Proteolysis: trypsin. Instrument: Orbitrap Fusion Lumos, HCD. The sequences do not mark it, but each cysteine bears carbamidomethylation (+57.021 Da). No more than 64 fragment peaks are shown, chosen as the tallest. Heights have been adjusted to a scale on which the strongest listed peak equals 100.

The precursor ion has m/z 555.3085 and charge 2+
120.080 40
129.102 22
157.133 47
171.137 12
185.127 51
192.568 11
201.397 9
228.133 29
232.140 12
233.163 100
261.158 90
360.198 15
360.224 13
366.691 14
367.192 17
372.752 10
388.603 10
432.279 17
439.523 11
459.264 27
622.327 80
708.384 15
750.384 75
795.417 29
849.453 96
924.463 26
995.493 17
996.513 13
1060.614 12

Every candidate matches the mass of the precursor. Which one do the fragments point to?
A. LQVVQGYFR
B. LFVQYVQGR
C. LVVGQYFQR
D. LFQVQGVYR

B, LFVQYVQGR.

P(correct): 99%
Fragment matches: 233.163 = a2 | 849.453 = y7 | 261.158 = b2 | 622.327 = y5 | 750.384 = y6 | 120.080 = imm F | 228.133 = internal-VQ | 459.264 = y4 | 360.198 = y3 | 996.513 = y8 | 360.224 = b3 | 232.140 = y2